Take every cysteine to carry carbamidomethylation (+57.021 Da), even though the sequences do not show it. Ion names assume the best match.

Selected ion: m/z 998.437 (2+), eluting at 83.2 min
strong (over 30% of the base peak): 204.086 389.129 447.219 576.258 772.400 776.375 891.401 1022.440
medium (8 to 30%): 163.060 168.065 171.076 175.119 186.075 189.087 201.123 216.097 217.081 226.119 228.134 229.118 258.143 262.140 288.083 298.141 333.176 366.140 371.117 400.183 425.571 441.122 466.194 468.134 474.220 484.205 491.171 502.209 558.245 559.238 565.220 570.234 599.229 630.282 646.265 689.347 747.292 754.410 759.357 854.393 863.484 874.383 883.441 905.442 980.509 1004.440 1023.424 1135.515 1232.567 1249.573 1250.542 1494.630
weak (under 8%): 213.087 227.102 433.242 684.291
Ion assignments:
262.140,y2
333.176,y3
447.219,y4
576.258,y5
689.347,y6
776.375,y7
891.401,y8
1022.440,y9
1135.515,y10
1249.573,y11
1494.630,y13
217.081,b2
389.129,b4
502.209,b5
747.292,b7
558.245,y5-H2O
559.238,y5-NH3
759.357,y7-NH3
874.383,y8-NH3
1004.440,y9-H2O
371.117,b4-H2O
484.205,b5-H2O
599.229,b6-NH3
189.087,a2
474.220,a5
201.123,internal SL
228.134,internal LN
229.118,internal DL
288.083,internal DGD
400.183,internal GDLN
Leading candidate: TDGDLNMNLMN(+0.98)SLENADK
Confidence: confident, 99%
Elemental formula: C79H130N22O34S2; Share of listed intensity explained: 62%; Bonds covered: 13 of 17; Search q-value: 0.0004; Precursor neutral mass: 1994.859 Da; Order not shown by the fragments: T1-D2, G3-D4, N6-M7, D17-K18

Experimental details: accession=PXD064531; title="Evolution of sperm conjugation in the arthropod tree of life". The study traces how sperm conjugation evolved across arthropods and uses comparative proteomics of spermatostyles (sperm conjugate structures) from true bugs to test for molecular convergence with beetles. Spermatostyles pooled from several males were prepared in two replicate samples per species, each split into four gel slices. Recorded for this sample: organism: Cuerna striata; material: spermatostyles (pooled from several males); extract: SDS-PAGE gel slice, in-gel tryptic digest; fraction: gel slice 2. Proteins were digested with trypsin. Instrument of acquisition: Orbitrap Fusion Lumos.